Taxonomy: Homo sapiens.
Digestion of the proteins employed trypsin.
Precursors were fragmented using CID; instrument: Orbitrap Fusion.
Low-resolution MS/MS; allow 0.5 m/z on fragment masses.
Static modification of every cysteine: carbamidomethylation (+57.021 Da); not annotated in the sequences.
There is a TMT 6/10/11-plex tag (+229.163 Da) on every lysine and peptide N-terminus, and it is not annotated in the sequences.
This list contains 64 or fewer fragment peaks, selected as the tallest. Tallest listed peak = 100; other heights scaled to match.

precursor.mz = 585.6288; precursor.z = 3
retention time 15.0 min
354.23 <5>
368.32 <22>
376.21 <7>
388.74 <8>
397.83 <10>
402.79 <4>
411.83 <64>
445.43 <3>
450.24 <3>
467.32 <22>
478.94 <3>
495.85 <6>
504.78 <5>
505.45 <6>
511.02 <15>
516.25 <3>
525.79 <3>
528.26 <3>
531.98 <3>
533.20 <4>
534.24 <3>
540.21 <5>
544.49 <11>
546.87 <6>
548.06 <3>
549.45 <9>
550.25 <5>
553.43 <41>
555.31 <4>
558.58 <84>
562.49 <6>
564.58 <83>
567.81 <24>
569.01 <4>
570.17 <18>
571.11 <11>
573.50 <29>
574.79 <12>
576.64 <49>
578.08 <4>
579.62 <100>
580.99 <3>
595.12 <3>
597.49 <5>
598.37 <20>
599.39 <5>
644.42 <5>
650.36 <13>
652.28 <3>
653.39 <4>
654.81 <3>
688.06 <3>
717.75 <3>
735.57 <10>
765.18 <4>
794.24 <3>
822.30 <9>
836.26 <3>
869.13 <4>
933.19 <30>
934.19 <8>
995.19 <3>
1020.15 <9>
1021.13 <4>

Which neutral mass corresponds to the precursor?
1753.865 Da, obtained as 3 × (m/z − 1.00728).

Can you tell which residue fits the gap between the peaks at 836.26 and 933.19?
The gap amounts to 96.93; the matching residue is proline (P) at residue mass 97.05.

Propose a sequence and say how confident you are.
VTPAHSPADAEM[Oxidation]GAR
Posterior probability: 99%

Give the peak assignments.
368.32,b5++
411.83,b6++
450.24,y4
467.32,y9++
495.85,b8++
511.02,y10++
544.49,b9-H2O++
553.43,b9++
598.37,b4
599.39,b4 isotope
650.36,y6
653.39,b11++
735.57,b5
765.18,y7
822.30,b6
836.26,y8
933.19,y9
934.19,y9 isotope

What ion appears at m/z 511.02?
The signal at m/z 511.02 is annotated y10++: the last 10 residues (SPADAEMGAR), charge 2+.

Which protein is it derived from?
Valine--tRNA ligase, mitochondrial (VARS2, Q5ST30), residues 393 to 407.

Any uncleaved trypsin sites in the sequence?
Zero.